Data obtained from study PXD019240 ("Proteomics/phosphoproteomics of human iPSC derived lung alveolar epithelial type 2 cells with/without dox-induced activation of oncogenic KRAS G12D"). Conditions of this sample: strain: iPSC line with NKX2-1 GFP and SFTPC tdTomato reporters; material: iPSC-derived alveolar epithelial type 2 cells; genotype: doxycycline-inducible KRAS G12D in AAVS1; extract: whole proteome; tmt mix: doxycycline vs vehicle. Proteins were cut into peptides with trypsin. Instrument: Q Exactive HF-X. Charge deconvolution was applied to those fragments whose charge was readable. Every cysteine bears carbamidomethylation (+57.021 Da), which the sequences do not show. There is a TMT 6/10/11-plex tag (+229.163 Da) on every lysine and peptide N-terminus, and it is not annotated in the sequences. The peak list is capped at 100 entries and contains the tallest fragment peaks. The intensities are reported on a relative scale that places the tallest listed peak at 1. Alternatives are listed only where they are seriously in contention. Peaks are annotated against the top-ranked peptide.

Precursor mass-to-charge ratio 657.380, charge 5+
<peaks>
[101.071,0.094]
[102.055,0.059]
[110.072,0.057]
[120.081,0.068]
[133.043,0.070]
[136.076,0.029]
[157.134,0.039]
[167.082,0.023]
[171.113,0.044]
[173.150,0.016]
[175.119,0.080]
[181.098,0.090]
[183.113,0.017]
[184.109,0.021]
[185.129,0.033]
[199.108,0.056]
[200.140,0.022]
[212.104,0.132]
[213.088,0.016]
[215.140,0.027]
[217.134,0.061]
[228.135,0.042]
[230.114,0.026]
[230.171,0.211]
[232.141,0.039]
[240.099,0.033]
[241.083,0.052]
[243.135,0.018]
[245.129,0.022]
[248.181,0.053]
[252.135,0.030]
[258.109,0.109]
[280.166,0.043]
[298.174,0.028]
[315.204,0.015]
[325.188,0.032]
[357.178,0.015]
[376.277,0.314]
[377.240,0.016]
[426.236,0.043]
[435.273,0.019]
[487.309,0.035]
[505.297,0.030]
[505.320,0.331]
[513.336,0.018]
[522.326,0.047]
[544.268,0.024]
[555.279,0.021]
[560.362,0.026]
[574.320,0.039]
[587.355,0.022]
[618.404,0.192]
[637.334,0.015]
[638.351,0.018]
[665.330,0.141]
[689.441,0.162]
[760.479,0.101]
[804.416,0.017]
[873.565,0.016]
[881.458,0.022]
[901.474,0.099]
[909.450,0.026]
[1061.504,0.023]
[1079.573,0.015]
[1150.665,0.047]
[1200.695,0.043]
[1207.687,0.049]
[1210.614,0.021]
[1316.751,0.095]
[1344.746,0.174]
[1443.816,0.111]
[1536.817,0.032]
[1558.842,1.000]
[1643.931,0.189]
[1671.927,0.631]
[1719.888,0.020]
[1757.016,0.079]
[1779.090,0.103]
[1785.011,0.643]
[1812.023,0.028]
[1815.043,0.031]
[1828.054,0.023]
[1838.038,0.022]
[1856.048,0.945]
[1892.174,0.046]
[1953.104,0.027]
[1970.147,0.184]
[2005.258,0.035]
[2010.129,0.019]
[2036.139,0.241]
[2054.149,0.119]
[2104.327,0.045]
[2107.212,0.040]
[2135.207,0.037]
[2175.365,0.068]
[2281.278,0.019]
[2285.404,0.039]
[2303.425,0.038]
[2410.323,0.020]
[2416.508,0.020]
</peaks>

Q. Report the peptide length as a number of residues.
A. Length: 26 residues.

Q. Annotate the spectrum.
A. b12 = 1558.842, b15 = 1856.048, b14 = 1785.011, b13 = 1671.927, y2 = 505.320, y1 = 376.277, b17-H2O = 2036.139, intact tag = 230.171, y3 = 618.404, a13 = 1643.931, b10 = 1344.746, y4 = 689.441, b17 = 2054.149, b11 = 1443.816, internal-QE = 258.109, y5 = 760.479, a10 = 1316.751, imm Q = 101.071, internal-PT-H2O = 181.098, a14 = 1757.016, imm E = 102.055, imm H = 110.072, internal-PT = 199.108, b9 = 1207.687, b8 = 1150.665, internal-PT-CO = 171.113, internal-PTVQ = 426.236, internal-VQ = 228.135, internal-LA-CO = 157.134, b18-H2O = 2135.207, y2-H2O = 487.309, internal-QE-H2O = 240.099, internal-LA = 185.129, imm Y = 136.076, b16 = 1953.104, internal-EL-CO = 215.140, internal-QE-CO = 230.114, a15 = 1828.054, b15-H2O = 1838.038, internal-VQ-CO = 200.140, internal-PTVQE = 555.279, b20 = 2410.323, b19 = 2281.278, internal-EL = 243.135, y6 = 873.565, internal-VQE = 357.178

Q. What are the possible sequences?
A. AAGGGSYKGHVDILAPTVQELAALEK, 99%

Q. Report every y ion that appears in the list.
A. y1, y2, y3, y4, y5 and y6.